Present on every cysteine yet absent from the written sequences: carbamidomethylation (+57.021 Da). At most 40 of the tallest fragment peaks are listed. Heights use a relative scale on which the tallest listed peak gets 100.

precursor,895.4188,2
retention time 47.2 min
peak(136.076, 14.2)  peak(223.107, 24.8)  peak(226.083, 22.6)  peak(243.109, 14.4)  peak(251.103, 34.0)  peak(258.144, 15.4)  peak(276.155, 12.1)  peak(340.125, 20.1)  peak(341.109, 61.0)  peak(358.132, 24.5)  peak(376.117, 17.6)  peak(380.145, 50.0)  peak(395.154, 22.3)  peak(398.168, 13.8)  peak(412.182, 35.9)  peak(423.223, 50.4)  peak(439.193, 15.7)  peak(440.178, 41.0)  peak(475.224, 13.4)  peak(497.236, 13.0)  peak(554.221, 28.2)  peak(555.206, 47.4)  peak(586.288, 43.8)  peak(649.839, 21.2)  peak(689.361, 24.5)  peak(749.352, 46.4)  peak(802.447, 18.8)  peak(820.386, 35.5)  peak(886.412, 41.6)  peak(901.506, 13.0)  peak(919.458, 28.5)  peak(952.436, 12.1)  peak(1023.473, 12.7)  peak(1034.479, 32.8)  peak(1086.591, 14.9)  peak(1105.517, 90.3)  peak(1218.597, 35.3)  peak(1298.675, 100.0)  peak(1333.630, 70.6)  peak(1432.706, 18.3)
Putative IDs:
1. QNDVDIADVAYYFEK (99%)
Theoretical neutral mass: 1788.8206 Da
Share of listed intensity explained: 69%
Bond coverage: 12 of 14
Source protein: Epithelial cell adhesion molecule (EPCAM, P16422)
Protein positions: 204-218
Observed mass: 1788.823 Da
Labelled peaks:
peak(136.076, 14.2)[Imm-Y]  peak(223.107, 24.8)[unassigned]  peak(226.083, 22.6)[b2-NH3]  peak(243.109, 14.4)[b2]  peak(251.103, 34.0)[unassigned]  peak(258.144, 15.4)[y2-H2O]  peak(276.155, 12.1)[y2]  peak(340.125, 20.1)[b3-H2O]  peak(341.109, 61.0)[b3-NH3]  peak(358.132, 24.5)[b3]  peak(376.117, 17.6)[unassigned]  peak(380.145, 50.0)[unassigned]  peak(395.154, 22.3)[unassigned]  peak(398.168, 13.8)[int AYY]  peak(412.182, 35.9)[unassigned]  peak(423.223, 50.4)[y3]  peak(439.193, 15.7)[b4-H2O]  peak(440.178, 41.0)[b4-NH3]  peak(475.224, 13.4)[unassigned]  peak(497.236, 13.0)[int VAYY]  peak(554.221, 28.2)[b5-H2O]  peak(555.206, 47.4)[b5-NH3]  peak(586.288, 43.8)[y4]  peak(649.839, 21.2)[unassigned]  peak(689.361, 24.5)[unassigned]  peak(749.352, 46.4)[y5]  peak(802.447, 18.8)[unassigned]  peak(820.386, 35.5)[y6]  peak(886.412, 41.6)[parent-H2O²⁺]  peak(901.506, 13.0)[unassigned]  peak(919.458, 28.5)[y7]  peak(952.436, 12.1)[b9-H2O]  peak(1023.473, 12.7)[b10-H2O]  peak(1034.479, 32.8)[y8]  peak(1086.591, 14.9)[unassigned]  peak(1105.517, 90.3)[y9]  peak(1218.597, 35.3)[y10]  peak(1298.675, 100.0)[unassigned]  peak(1333.630, 70.6)[y11]  peak(1432.706, 18.3)[y12]

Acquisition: This one is from Homo sapiens. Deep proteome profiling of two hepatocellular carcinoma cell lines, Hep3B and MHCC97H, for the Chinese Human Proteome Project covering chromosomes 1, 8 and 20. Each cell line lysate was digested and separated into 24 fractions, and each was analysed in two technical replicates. Conditions of this sample: run type: fraction series; strain: Hep3B; material: cells; health: hepatocellular carcinoma; method: Q Exactive, data-dependent LC-MS/MS; fraction: fraction 2. Peptide fragmentation: HCD.